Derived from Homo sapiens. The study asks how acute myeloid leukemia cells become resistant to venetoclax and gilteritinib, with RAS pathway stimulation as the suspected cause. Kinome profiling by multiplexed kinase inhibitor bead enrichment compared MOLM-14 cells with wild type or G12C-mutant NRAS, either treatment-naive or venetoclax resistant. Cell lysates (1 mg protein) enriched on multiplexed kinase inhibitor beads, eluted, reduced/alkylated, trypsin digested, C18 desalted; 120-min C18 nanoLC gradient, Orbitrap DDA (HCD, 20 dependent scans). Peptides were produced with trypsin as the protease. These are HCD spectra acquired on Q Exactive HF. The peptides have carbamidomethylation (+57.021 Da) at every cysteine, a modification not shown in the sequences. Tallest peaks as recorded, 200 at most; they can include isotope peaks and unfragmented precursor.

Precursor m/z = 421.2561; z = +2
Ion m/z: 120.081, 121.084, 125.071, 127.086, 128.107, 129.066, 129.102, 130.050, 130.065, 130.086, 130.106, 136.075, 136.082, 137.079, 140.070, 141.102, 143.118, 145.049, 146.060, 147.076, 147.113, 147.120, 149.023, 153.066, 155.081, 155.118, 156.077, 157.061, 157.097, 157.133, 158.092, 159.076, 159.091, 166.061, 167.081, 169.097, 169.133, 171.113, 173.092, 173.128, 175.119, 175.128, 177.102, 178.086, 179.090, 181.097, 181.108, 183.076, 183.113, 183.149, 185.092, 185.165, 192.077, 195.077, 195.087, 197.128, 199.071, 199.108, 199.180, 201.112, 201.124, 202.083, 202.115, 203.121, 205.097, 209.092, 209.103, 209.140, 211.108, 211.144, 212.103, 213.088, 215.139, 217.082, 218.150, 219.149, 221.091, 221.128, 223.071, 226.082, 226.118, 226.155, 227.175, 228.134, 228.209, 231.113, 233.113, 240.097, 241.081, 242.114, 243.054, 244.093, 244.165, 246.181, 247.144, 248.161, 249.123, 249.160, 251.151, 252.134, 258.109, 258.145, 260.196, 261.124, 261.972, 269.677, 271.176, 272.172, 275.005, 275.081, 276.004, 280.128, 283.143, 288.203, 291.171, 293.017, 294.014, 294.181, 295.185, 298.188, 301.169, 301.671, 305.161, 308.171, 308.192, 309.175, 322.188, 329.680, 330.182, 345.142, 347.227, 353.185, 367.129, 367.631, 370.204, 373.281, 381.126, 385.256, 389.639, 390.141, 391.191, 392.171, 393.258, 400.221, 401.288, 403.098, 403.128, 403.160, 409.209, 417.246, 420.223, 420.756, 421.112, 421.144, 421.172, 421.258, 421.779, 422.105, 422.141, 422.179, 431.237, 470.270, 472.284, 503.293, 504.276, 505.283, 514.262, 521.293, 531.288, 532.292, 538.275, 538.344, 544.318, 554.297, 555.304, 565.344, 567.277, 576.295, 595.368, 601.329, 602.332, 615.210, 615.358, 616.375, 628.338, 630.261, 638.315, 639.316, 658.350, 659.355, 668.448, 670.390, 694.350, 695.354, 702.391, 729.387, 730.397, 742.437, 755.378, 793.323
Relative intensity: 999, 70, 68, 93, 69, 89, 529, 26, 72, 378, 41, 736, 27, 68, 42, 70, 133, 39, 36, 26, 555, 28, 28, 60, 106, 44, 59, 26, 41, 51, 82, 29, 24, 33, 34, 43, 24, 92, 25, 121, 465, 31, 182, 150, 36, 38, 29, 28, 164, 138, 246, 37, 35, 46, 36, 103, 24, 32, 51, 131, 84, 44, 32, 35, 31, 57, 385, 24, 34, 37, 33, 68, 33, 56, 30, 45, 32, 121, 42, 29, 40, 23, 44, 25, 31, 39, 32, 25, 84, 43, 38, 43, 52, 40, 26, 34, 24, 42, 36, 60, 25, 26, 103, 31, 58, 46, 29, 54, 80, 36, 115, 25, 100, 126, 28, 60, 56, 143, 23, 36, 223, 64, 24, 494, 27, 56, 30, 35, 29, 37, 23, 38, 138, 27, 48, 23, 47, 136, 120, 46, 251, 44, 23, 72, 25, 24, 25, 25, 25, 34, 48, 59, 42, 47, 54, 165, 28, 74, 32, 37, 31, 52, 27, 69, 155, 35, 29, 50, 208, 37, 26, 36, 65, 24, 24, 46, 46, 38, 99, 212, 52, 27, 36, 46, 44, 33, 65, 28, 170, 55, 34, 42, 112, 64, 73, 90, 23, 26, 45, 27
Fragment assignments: {"175.119": "y1 +R", "288.203": "y2 +L", "538.344": "y4 +LH", "269.677": "y4^2", "595.368": "y5 +G", "298.188": "y5^2", "742.437": "y6 +F", "247.144": "b2 +VF", "417.246": "b4 +GL", "158.092": "y1-NH3", "271.176": "y2-NH3", "219.149": "a2", "421.258": "parent^2", "120.081": "immonium F", "121.084": "immonium F iso1"}
Possible peptides:
- VFGLHLR [60%]
Precursor neutral mass: 840.498 Da